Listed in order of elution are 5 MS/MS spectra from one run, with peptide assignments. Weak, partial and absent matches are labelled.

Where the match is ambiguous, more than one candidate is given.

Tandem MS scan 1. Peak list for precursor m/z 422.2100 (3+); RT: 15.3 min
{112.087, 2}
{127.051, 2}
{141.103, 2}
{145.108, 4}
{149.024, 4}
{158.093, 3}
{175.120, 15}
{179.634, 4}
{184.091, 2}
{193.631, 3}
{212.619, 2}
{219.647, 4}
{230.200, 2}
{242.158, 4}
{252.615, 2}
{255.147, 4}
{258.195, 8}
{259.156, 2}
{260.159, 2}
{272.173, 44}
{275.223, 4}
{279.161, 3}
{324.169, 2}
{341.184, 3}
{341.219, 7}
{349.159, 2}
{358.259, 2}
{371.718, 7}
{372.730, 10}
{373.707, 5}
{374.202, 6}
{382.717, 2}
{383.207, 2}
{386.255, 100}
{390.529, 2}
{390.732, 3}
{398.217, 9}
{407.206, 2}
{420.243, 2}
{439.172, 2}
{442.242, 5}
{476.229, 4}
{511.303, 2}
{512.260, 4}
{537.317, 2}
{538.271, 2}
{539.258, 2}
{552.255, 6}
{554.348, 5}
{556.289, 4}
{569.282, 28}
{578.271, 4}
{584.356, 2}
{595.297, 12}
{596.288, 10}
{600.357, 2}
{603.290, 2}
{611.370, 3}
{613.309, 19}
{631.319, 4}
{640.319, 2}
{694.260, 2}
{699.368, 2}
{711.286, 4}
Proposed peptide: (itraq4)-IQPAGNTS(ph)PR - confident, 98%
Peak annotations:
{112.087, 2} [imm. R-NH3]
{127.051, 2} [unassigned]
{141.103, 2} [unassigned]
{145.108, 4} [intact tag]
{149.024, 4} [unassigned]
{158.093, 3} [y1-NH3]
{175.120, 15} [y1]
{179.634, 4} [unassigned]
{184.091, 2} [unassigned]
{193.631, 3} [unassigned]
{212.619, 2} [unassigned]
{219.647, 4} [unassigned]
{230.200, 2} [a1]
{242.158, 4} [unassigned]
{252.615, 2} [unassigned]
{255.147, 4} [y2-NH3]
{258.195, 8} [b1]
{259.156, 2} [unassigned]
{260.159, 2} [unassigned]
{272.173, 44} [y2]
{275.223, 4} [unassigned]
{279.161, 3} [unassigned]
{324.169, 2} [unassigned]
{341.184, 3} [unassigned]
{341.219, 7} [unassigned]
{349.159, 2} [unassigned]
{358.259, 2} [a2]
{371.718, 7} [unassigned]
{372.730, 10} [unassigned]
{373.707, 5} [unassigned]
{374.202, 6} [unassigned]
{382.717, 2} [unassigned]
{383.207, 2} [unassigned]
{386.255, 100} [b2]
{390.529, 2} [unassigned]
{390.732, 3} [unassigned]
{398.217, 9} [unassigned]
{407.206, 2} [unassigned]
{420.243, 2} [unassigned]
{439.172, 2} [y3]
{442.242, 5} [y4-H3PO4]
{476.229, 4} [unassigned]
{511.303, 2} [unassigned]
{512.260, 4} [unassigned]
{537.317, 2} [b4-NH3]
{538.271, 2} [unassigned]
{539.258, 2} [unassigned]
{552.255, 6} [unassigned]
{554.348, 5} [b4]
{556.289, 4} [y5-H3PO4]
{569.282, 28} [unassigned]
{578.271, 4} [unassigned]
{584.356, 2} [unassigned]
{595.297, 12} [unassigned]
{596.288, 10} [unassigned]
{600.357, 2} [unassigned]
{603.290, 2} [unassigned]
{611.370, 3} [b5]
{613.309, 19} [y6-H3PO4]
{631.319, 4} [unassigned]
{640.319, 2} [unassigned]
{694.260, 2} [y6-NH3]
{699.368, 2} [unassigned]
{711.286, 4} [y6]

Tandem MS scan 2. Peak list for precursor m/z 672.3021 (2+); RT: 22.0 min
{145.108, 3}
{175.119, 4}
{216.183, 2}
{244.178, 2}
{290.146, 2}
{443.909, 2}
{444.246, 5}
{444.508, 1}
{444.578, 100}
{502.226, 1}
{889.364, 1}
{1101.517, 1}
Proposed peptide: (itraq4)-VLSGQDT(ph)EDR - leaning, 70% / (itraq4)-VLS(ph)GQDTEDR - doubtful, 20%
Peak annotations for the first candidate:
{145.108, 3} [intact tag]
{175.119, 4} [y1]
{216.183, 2} [a1]
{244.178, 2} [b1]
{290.146, 2} [y2]
{443.909, 2} [unassigned]
{444.246, 5} [unassigned]
{444.508, 1} [unassigned]
{444.578, 100} [unassigned]
{502.226, 1} [y4-H3PO4]
{889.364, 1} [y8-H3PO4]
{1101.517, 1} [unassigned]

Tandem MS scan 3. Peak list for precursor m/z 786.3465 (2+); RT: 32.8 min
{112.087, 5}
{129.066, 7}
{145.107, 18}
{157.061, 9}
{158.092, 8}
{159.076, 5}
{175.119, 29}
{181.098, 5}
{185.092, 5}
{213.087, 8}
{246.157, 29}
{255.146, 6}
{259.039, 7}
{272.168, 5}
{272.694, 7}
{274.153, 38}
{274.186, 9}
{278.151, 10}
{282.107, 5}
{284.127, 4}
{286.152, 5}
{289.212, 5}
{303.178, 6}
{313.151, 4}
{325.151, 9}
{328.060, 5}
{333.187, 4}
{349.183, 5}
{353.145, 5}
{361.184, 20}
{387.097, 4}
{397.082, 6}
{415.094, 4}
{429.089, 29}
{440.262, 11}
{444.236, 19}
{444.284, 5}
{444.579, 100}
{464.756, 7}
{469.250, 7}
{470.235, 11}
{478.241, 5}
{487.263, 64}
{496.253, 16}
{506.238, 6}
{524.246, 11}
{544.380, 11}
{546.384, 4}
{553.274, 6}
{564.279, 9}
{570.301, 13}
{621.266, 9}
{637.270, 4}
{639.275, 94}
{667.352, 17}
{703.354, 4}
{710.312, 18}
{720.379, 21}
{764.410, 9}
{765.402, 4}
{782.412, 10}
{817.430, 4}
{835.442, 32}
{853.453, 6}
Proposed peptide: (itraq4)-ESYDAPPT(ph)PSGAR - confident, 98%
Peak annotations:
{112.087, 5} [imm. R-NH3]
{129.066, 7} [internal-GA]
{145.107, 18} [intact tag]
{157.061, 9} [unassigned]
{158.092, 8} [y1-NH3]
{159.076, 5} [unassigned]
{175.119, 29} [y1]
{181.098, 5} [unassigned]
{185.092, 5} [internal-PS]
{213.087, 8} [unassigned]
{246.157, 29} [y2]
{255.146, 6} [unassigned]
{259.039, 7} [unassigned]
{272.168, 5} [unassigned]
{272.694, 7} [unassigned]
{274.153, 38} [b1]
{274.186, 9} [unassigned]
{278.151, 10} [unassigned]
{282.107, 5} [unassigned]
{284.127, 4} [internal-DAP]
{286.152, 5} [y3-NH3]
{289.212, 5} [unassigned]
{303.178, 6} [y3]
{313.151, 4} [internal-PSGA]
{325.151, 9} [unassigned]
{328.060, 5} [unassigned]
{333.187, 4} [a2]
{349.183, 5} [unassigned]
{353.145, 5} [unassigned]
{361.184, 20} [b2]
{387.097, 4} [unassigned]
{397.082, 6} [unassigned]
{415.094, 4} [unassigned]
{429.089, 29} [unassigned]
{440.262, 11} [unassigned]
{444.236, 19} [unassigned]
{444.284, 5} [unassigned]
{444.579, 100} [unassigned]
{464.756, 7} [unassigned]
{469.250, 7} [y5-H2O]
{470.235, 11} [y5-NH3]
{478.241, 5} [unassigned]
{487.263, 64} [y5]
{496.253, 16} [a3]
{506.238, 6} [b3-H2O]
{524.246, 11} [b3]
{544.380, 11} [unassigned]
{546.384, 4} [unassigned]
{553.274, 6} [unassigned]
{564.279, 9} [unassigned]
{570.301, 13} [y6-H3PO4]
{621.266, 9} [b4-H2O]
{637.270, 4} [unassigned]
{639.275, 94} [b4]
{667.352, 17} [y7-H3PO4]
{703.354, 4} [unassigned]
{710.312, 18} [b5]
{720.379, 21} [unassigned]
{764.410, 9} [y8-H3PO4]
{765.402, 4} [y8-H3PO4+i]
{782.412, 10} [unassigned]
{817.430, 4} [unassigned]
{835.442, 32} [y9-H3PO4]
{853.453, 6} [unassigned]

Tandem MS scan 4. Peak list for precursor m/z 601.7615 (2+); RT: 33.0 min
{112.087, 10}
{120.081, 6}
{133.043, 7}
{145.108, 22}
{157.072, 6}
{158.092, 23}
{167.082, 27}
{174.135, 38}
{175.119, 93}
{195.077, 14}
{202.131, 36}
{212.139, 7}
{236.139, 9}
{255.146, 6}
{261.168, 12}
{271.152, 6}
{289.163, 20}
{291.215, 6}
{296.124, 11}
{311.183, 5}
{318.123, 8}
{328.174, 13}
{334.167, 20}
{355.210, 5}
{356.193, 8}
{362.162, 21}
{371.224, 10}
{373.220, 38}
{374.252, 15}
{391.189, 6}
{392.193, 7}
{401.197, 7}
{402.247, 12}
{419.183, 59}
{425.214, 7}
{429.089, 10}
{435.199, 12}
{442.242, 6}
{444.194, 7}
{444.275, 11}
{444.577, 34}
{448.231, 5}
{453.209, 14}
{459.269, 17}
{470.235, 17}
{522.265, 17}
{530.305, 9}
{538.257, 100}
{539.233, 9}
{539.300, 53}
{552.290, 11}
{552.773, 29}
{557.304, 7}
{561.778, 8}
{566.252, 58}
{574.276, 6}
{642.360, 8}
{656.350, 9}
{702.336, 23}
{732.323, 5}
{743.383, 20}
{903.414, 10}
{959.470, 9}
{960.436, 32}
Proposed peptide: (itraq4)-GC(cam)GFPS(ph)PTR - confident, 99%
Peak annotations:
{112.087, 10} [imm. R-NH3]
{120.081, 6} [imm. F]
{133.043, 7} [imm. C(cam)]
{145.108, 22} [intact tag]
{157.072, 6} [unassigned]
{158.092, 23} [y1-NH3]
{167.082, 27} [unassigned]
{174.135, 38} [a1]
{175.119, 93} [y1]
{195.077, 14} [unassigned]
{202.131, 36} [b1]
{212.139, 7} [unassigned]
{236.139, 9} [unassigned]
{255.146, 6} [unassigned]
{261.168, 12} [unassigned]
{271.152, 6} [unassigned]
{289.163, 20} [unassigned]
{291.215, 6} [unassigned]
{296.124, 11} [unassigned]
{311.183, 5} [unassigned]
{318.123, 8} [unassigned]
{328.174, 13} [unassigned]
{334.167, 20} [a2]
{355.210, 5} [y3-H2O]
{356.193, 8} [y3-NH3]
{362.162, 21} [b2]
{371.224, 10} [unassigned]
{373.220, 38} [y3]
{374.252, 15} [unassigned]
{391.189, 6} [a3]
{392.193, 7} [unassigned]
{401.197, 7} [unassigned]
{402.247, 12} [unassigned]
{419.183, 59} [b3]
{425.214, 7} [unassigned]
{429.089, 10} [unassigned]
{435.199, 12} [unassigned]
{442.242, 6} [y4-H3PO4]
{444.194, 7} [unassigned]
{444.275, 11} [unassigned]
{444.577, 34} [unassigned]
{448.231, 5} [unassigned]
{453.209, 14} [unassigned]
{459.269, 17} [unassigned]
{470.235, 17} [unassigned]
{522.265, 17} [unassigned]
{530.305, 9} [unassigned]
{538.257, 100} [a4]
{539.233, 9} [unassigned]
{539.300, 53} [unassigned]
{552.290, 11} [unassigned]
{552.773, 29} [parent-H3PO4^2]
{557.304, 7} [unassigned]
{561.778, 8} [unassigned]
{566.252, 58} [b4]
{574.276, 6} [unassigned]
{642.360, 8} [unassigned]
{656.350, 9} [unassigned]
{702.336, 23} [unassigned]
{732.323, 5} [b6-H3PO4]
{743.383, 20} [y7-H3PO4]
{903.414, 10} [y8-H3PO4]
{959.470, 9} [unassigned]
{960.436, 32} [unassigned]

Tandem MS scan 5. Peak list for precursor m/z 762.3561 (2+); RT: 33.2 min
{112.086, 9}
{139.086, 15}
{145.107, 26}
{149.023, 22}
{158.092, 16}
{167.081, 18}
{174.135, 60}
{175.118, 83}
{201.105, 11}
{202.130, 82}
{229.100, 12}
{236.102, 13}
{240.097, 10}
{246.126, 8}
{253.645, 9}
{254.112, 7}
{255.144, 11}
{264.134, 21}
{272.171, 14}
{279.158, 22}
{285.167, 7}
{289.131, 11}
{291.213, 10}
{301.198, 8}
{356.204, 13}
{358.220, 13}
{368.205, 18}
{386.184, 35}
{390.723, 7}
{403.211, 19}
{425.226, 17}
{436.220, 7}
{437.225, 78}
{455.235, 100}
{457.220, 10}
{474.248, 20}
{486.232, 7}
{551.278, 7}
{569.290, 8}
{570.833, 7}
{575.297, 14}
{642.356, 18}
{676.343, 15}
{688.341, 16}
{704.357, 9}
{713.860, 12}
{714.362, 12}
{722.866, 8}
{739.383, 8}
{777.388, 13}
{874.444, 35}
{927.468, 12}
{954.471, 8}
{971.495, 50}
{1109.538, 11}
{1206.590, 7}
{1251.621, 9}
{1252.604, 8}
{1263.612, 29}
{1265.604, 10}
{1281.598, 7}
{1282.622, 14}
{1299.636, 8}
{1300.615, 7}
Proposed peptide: (itraq4)-GPSS(ph)PPTTTAPMR - leaning, 65% / (itraq4)-GPS(ph)SPPTTTAPMR - doubtful, 30%
Peak annotations for the first candidate:
{112.086, 9} [imm. R-NH3]
{139.086, 15} [unassigned]
{145.107, 26} [intact tag]
{149.023, 22} [unassigned]
{158.092, 16} [y1-NH3]
{167.081, 18} [unassigned]
{174.135, 60} [a1]
{175.118, 83} [y1]
{201.105, 11} [internal-PM-CO]
{202.130, 82} [b1]
{229.100, 12} [internal-PM]
{236.102, 13} [unassigned]
{240.097, 10} [unassigned]
{246.126, 8} [unassigned]
{253.645, 9} [unassigned]
{254.112, 7} [unassigned]
{255.144, 11} [unassigned]
{264.134, 21} [unassigned]
{272.171, 14} [unassigned]
{279.158, 22} [unassigned]
{285.167, 7} [unassigned]
{289.131, 11} [y2-NH3]
{291.213, 10} [unassigned]
{301.198, 8} [unassigned]
{356.204, 13} [unassigned]
{358.220, 13} [a3]
{368.205, 18} [b3-H2O]
{386.184, 35} [y3-NH3]
{390.723, 7} [unassigned]
{403.211, 19} [y3]
{425.226, 17} [unassigned]
{436.220, 7} [unassigned]
{437.225, 78} [unassigned]
{455.235, 100} [b4-H3PO4]
{457.220, 10} [y4-NH3]
{474.248, 20} [y4]
{486.232, 7} [unassigned]
{551.278, 7} [unassigned]
{569.290, 8} [internal-PPTTTA]
{570.833, 7} [unassigned]
{575.297, 14} [y5]
{642.356, 18} [unassigned]
{676.343, 15} [y6]
{688.341, 16} [unassigned]
{704.357, 9} [unassigned]
{713.860, 12} [unassigned]
{714.362, 12} [unassigned]
{722.866, 8} [unassigned]
{739.383, 8} [unassigned]
{777.388, 13} [y7]
{874.444, 35} [y8]
{927.468, 12} [unassigned]
{954.471, 8} [y9-NH3]
{971.495, 50} [y9]
{1109.538, 11} [unassigned]
{1206.590, 7} [unassigned]
{1251.621, 9} [b12-H3PO4]
{1252.604, 8} [b12-H3PO4+i]
{1263.612, 29} [unassigned]
{1265.604, 10} [unassigned]
{1281.598, 7} [unassigned]
{1282.622, 14} [unassigned]
{1299.636, 8} [unassigned]
{1300.615, 7} [unassigned]

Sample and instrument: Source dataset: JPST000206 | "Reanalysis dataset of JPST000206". The sample originates from Homo sapiens. Quantitative phosphoproteomics comparing a metastatic clone of the colorectal cancer cell line HCT116 with its non-metastatic parent clone. Digestion protease: trypsin. These spectra were measured on LTQ Orbitrap Velos.